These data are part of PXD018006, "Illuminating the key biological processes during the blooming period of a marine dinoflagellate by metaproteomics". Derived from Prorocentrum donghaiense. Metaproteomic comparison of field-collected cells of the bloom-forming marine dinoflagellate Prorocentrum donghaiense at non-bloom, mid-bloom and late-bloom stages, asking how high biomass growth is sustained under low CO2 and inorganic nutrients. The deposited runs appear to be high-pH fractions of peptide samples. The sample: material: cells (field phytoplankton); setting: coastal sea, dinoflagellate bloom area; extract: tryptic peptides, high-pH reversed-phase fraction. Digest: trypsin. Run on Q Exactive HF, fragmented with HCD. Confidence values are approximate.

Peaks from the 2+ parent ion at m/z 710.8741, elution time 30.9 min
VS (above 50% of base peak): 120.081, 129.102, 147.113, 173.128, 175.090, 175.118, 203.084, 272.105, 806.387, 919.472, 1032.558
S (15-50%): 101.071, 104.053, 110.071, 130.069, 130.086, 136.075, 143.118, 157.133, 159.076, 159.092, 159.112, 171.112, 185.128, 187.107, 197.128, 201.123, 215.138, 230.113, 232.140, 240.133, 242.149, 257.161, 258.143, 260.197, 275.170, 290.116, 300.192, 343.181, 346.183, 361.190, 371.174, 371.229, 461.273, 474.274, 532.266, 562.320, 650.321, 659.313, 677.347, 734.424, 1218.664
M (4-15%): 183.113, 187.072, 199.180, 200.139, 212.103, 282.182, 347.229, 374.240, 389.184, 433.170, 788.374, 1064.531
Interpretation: MASVLIEDTSVQK
ID confidence: 99%
Alternative assignments: none found
Molecular formula: C60H105N15O22S
Theoretical neutral mass: 1419.7279 Da
Explained intensity: 59%
Bonds covered: 11 of 12
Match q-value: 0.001
Stretches of unproven order: M1-A2
Peak labels:
* 101.071 = imm(Q)
* 104.053 = imm(M)
* 129.102 = y1-H2O
* 130.086 = y1-NH3
* 147.113 = y1
* 159.076 = int. AS
* 159.112 = int. SV-CO
* 175.090 = a2
* 187.107 = int. SV
* 203.084 = b2
* 257.161 = y2-H2O
* 258.143 = y2-NH3
* 272.105 = b3-H2O
* 275.170 = y2
* 282.182 = int. SVL-H2O
* 290.116 = b3
* 300.192 = int. SVL
* 361.190 = a4
* 371.174 = b4-H2O
* 371.229 = int. ASVL
* 374.240 = y3
* 389.184 = b4
* 461.273 = y4
* 562.320 = y5
* 677.347 = y6
* 788.374 = y7-H2O
* 806.387 = y7
* 919.472 = y8
* 1032.558 = y9
* 1218.664 = y11